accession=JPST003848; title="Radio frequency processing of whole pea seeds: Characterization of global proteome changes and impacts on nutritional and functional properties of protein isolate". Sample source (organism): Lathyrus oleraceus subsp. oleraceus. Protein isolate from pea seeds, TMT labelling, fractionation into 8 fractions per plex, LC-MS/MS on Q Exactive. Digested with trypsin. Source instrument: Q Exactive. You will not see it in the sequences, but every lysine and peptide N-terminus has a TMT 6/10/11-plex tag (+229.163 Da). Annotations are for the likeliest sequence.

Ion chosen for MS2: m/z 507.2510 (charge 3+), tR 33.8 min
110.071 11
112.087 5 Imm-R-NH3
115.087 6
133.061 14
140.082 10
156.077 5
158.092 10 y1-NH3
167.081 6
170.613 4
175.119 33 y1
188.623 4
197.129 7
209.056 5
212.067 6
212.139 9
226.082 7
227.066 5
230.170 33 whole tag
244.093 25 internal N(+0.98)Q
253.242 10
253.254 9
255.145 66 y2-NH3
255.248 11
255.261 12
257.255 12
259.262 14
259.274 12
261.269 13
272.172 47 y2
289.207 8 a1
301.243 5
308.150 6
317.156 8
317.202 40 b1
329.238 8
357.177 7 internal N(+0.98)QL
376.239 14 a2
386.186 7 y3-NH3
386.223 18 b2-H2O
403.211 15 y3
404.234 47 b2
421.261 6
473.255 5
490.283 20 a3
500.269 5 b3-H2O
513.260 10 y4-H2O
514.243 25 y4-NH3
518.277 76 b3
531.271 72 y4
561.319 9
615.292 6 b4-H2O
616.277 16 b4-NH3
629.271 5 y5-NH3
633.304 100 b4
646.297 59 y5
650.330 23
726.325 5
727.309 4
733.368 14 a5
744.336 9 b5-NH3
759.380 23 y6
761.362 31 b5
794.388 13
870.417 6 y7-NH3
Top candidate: SSNN(+0.98)QLDQMPR
ID confidence: 99%
Could also be: none
Error: +0.8 ppm
Share of listed intensity explained: 75%
Bond coverage: 10 of 10
Neutral mass: 1518.731 Da